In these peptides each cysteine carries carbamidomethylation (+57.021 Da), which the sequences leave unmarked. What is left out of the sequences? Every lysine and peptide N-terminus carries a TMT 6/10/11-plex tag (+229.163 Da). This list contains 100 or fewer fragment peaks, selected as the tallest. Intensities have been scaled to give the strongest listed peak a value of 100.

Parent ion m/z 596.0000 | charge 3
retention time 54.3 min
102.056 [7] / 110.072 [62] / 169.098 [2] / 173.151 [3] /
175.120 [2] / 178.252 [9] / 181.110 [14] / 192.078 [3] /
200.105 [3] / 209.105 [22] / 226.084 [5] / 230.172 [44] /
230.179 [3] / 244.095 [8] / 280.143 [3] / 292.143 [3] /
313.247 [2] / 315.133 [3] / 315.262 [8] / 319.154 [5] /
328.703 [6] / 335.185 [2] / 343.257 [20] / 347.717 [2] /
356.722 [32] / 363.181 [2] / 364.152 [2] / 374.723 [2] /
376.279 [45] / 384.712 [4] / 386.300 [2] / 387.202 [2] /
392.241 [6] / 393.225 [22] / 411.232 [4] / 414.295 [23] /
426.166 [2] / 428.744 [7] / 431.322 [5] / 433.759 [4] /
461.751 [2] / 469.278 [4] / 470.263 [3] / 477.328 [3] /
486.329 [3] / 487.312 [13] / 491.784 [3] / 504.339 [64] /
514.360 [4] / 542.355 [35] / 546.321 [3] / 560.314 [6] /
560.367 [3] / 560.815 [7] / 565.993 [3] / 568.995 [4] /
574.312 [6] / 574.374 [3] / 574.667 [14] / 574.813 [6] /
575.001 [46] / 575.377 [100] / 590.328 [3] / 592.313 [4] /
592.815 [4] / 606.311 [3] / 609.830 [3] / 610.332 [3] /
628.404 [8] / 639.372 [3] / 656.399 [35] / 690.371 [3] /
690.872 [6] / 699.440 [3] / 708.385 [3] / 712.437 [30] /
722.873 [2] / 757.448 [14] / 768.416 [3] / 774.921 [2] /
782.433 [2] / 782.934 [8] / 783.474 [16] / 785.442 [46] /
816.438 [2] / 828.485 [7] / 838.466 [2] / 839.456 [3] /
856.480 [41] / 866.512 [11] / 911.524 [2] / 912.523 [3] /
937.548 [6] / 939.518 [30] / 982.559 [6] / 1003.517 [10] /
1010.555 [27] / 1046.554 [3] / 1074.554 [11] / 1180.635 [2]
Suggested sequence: LAQNEAM[+15.9949]AHAQK (confidence 99%)
Modifications: oxidation on M7 | Monoisotopic mass: 1784.9609 Da | Precursor mass error: +9.7 ppm | Matched intensity: 77% | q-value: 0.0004 | Measured neutral mass: 1784.978 Da | Termini: one end was not made by the enzyme | Order not fixed by the main ion series: none
Peak identities:
immonium E	102.056
immonium H	110.072
AH-CO internal	181.110
AQ internal	200.105
AH internal	209.105
NE-H2O internal	226.084
intact tag	230.172
NE internal	244.095
AHA internal	280.143
NEA internal	315.133
a1	315.262
b1	343.257
y4^2+	356.722
y1	376.279
a2	386.300
y5^2+	392.241
b2	414.295
y2-H2O	486.329
y2-NH3	487.312
y2	504.339
a3	514.360
b3	542.355
parent-CH4SO^3+	574.667
y3	575.377
parent-NH3^3+	590.328
b9^2+	606.311
a4	628.404
b4-NH3	639.372
b4	656.399
y4	712.437
a5	757.448
b5-NH3	768.416
y5	783.474
b5	785.442
a6	828.485
b6-H2O	838.466
b6-NH3	839.456
b6	856.480
y6-CH4SO	866.512
y7-CH4SO	937.548
b7-CH4SO	939.518
b7	1003.517
b8-CH4SO	1010.555
a8	1046.554
b8	1074.554
y9-CH4SO	1180.635

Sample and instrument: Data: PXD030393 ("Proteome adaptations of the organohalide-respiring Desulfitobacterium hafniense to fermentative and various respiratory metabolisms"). Sample source (organism): Desulfitobacterium hafniense DCB-2. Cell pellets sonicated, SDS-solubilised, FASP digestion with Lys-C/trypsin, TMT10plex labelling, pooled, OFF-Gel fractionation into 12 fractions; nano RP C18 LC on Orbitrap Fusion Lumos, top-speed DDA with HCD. Recorded for this sample: strain: DCB-2; material: cells; extract: OFF-Gel peptide fraction; fraction: 09. The enzyme used for digestion was trypsin. Measured on Orbitrap Fusion Lumos (HCD).